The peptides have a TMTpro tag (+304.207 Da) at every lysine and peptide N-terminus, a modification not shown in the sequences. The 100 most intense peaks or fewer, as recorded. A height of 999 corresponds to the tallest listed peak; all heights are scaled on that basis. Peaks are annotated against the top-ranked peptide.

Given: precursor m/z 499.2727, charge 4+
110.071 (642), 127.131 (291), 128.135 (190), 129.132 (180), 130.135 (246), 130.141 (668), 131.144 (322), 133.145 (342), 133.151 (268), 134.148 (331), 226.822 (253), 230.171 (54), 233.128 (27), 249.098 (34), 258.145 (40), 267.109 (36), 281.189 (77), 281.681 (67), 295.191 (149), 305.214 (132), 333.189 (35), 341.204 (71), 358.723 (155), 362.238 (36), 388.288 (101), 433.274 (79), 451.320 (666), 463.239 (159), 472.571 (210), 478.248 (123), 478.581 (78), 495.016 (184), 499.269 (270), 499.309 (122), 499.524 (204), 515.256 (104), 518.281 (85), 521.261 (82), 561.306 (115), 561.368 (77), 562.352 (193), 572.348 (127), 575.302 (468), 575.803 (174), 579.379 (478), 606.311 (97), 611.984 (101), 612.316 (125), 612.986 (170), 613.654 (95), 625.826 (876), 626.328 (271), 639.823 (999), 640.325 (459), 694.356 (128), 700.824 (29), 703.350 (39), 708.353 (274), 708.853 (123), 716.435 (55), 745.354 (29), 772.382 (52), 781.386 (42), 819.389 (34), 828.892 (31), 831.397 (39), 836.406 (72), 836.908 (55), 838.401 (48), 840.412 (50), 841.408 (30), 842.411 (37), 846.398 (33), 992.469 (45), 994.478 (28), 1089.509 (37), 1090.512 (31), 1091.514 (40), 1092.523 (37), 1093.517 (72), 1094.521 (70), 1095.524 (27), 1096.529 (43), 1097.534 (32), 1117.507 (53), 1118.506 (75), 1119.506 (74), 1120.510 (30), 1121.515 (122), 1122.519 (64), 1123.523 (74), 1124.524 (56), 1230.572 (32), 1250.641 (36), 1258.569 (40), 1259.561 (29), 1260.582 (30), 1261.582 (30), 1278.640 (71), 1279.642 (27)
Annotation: y1+ +K = 451.32, y2+ +Q = 579.38, y3+ +H = 716.44, y3++ = 358.72, y9++ = 703.35, b1+ +G = 362.24, b2+ +A = 433.27, b3++ +R = 295.19, b7++ = 518.28, b8++ +N = 575.30, b9+ +E = 1278.64, b9++ = 639.82, b10++ +H = 708.35, b10+++ = 472.57, b11++ +Q = 772.38, b11+++ = 515.26, y2-H2O+ = 561.37, y2-NH3+ = 562.35, y2-NH3++ = 281.68, y9-H2O++ = 694.36, b3-NH3+ = 572.35, a9+ = 1250.64, prec-NH3++++ = 495.02, int(EH-H2O) = 249.10, int(EH) = 267.11, H immonium = 110.07, cleaved tag = 305.21, reporter ion = 127.13, reporter ion = 128.14, reporter ion = 129.13, reporter ion = 130.14, reporter ion = 130.14, reporter ion = 131.14, reporter ion = 133.15, reporter ion = 133.15, reporter ion = 134.15, b8++ isotope = 575.80, b9++ isotope = 640.33, b10++ isotope = 708.85, b9+ isotope = 1279.64
Assignment: GARPYEGNEHQK, 99%
Elemental formula: C74[13C]14H138N22[15N]4O26
Calculated mass: 1993.0627 Da
Precursor error: -0.5 ppm
Explained intensity: 64%
Cleavages seen: 8 of 11
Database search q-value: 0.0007
Protein: 4-hydroxyphenylpyruvate dioxygenase (Bd3543, Q6MHJ8)
Position in protein: 100-111
Organism: Bdellovibrio bacteriovorus

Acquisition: Taxonomy: Bdellovibrio bacteriovorus HD100. Conditions of this sample: strain: HD100 and K-12 MG1655; material: cell pellet; genotype: wild type; medium: Ca/HEPES buffer. Enzyme used for proteolysis: trypsin. What were the spectra measured on? Orbitrap Fusion Lumos.